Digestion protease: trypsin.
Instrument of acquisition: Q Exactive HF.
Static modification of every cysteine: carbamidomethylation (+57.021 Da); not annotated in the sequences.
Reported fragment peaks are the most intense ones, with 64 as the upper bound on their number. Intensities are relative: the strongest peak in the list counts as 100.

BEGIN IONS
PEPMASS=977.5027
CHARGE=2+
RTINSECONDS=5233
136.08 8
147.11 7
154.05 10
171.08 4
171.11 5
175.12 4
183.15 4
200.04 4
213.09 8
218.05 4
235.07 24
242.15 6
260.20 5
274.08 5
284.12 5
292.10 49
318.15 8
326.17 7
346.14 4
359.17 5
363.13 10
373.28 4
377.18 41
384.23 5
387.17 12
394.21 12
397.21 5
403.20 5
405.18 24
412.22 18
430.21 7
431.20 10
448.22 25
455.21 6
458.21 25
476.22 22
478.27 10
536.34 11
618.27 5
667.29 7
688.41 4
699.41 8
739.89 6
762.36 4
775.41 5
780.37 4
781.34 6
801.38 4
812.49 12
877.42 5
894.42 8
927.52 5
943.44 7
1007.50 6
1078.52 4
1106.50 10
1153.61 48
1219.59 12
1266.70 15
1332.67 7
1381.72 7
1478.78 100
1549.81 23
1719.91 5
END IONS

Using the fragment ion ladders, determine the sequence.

Given a precursor m/z of 977.5027 and a charge of 2+, the neutral mass equals 1952.991 Da.

Starting from water plus a proton (19.018), the y series reads from the C-terminus:
y1 147.11: +128.09 = K
y2 260.20: +113.09 = L/I
y3 373.28: +113.08 = L/I
y4 536.34: +163.06 = Y
y5 699.41: +163.07 = Y
y6 812.49: +113.08 = L/I
y7 927.52: +115.03 = D
y9 1153.61: +226.09 = maybe E + P; order not shown
y10 1266.70: +113.09 = L/I
y11 1381.72: +115.02 = D
y12 1478.78: +97.06 = P
y13 1549.81: +71.03 = A
y15 1719.91: +170.10 = maybe A + V, or G + L/I; order not shown
From the final y ion to the full peptide (MH+): 234.09 = maybe A + Y, or F + S; order not shown

b ladder, read from the N-terminal end, beginning with a proton (1.007):
b2 235.07: +234.06 = maybe M(+15.99) + S; order not shown
b3 292.10: +57.03 = G
b4 405.18: +113.08 = L/I
b5 476.22: +71.04 = A
b? 801.38: +325.16 = a stretch of undetermined residues

Together the steps give <gap 234.06>GLAPDL<gap 226.09>DLYYLLK, with each open stretch written as its mass. Each L may be isoleucine.

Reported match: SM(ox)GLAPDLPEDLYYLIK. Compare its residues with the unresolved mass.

SM(ox) weighs 234.067, for the gap of 234.06.
PE weighs 226.095, for the gap of 226.09.
Its calculated mass is 1952.981 Da, and the precursor gives 1952.991.

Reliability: probable, 90%
Ions assigned:
Y immonium: 136.08
y1: 147.11
b2-CH4SO: 171.08
int. GL: 171.11
int. PD: 213.09
b2: 235.07
int. GLA: 242.15
y2: 260.20
b3-H2O: 274.08
int. APD: 284.12
b3: 292.10
int. M(ox)GL: 318.15
int. PDL: 326.17
y3: 373.28
a4: 377.18
b4-H2O: 387.17
int. LAPD: 397.21
b4: 405.18
b5-CH4SO: 412.22
a5: 448.22
int. DLPE: 455.21
b5-H2O: 458.21
b5: 476.22
y4: 536.34
int. PEDLY: 618.27
int. PDLPED: 667.29
y5: 699.41
y12²⁺: 739.89
y13²⁺: 775.41
int. PEDLYY: 781.34
b8: 801.38
y6: 812.49
y7: 927.52
y9: 1153.61
y10: 1266.70
y11: 1381.72
y12: 1478.78
y13: 1549.81
y15: 1719.91